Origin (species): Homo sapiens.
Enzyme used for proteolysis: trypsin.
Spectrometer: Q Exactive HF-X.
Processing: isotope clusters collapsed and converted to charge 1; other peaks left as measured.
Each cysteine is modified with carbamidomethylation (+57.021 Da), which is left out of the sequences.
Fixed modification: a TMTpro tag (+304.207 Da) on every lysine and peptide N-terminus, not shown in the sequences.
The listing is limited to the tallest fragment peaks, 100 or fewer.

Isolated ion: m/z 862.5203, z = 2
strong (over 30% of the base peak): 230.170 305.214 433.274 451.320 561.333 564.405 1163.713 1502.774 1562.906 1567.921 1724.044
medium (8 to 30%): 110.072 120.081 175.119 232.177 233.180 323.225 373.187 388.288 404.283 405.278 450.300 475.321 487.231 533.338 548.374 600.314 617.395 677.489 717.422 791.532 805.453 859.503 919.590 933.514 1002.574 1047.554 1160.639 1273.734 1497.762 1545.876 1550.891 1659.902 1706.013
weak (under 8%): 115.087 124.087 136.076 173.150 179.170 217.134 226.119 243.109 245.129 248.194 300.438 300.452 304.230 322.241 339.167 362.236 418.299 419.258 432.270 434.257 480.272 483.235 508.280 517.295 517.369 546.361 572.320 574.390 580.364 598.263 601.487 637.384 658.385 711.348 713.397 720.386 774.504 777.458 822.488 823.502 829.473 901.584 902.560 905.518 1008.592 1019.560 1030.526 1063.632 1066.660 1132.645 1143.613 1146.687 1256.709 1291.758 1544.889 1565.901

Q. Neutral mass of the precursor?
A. The neutral mass is 1723.026 Da, from (m/z − 1.00728) × 2.

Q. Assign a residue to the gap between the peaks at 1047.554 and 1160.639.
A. The gap equals 113.085 and corresponds to leucine or isoleucine (L/I), which has a residue mass of 113.084.

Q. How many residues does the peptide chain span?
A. Number of residues: 9.

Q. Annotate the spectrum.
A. 451.320 is y1 +K | 564.405 is y2 +L | 677.489 is y3 +L | 791.532 is y4 +N | 919.590 is y5 +Q | 1066.660 is y6 +F | 1163.713 is y7 +P | 433.274 is b1 +Q | 561.333 is b2 +Q | 658.385 is b3 +P | 805.453 is b4 +F | 933.514 is b5 +Q | 1047.554 is b6 +N | 1160.639 is b7 +L | 1273.734 is b8 +L | 774.504 is y4-NH3 | 902.560 is y5-NH3 | 1146.687 is y7-NH3 | 1030.526 is b6-NH3 | 1143.613 is b7-NH3 | 1256.709 is b8-NH3 | 405.278 is a1 | 533.338 is a2 | 777.458 is a4 | 905.518 is a5 | 1019.560 is a6 | 1132.645 is a7 | 1724.044 is prec | 217.134 is int PF-CO | 226.119 is int QP | 243.109 is int QN | 245.129 is int PF | 373.187 is int QPF | 487.231 is int PFQN | 600.314 is int PFQNL | 713.397 is int PFQNLL | 120.081 is imm. F | 305.214 is cleaved tag

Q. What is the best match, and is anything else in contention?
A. QQPFQNLLK (high, 99%)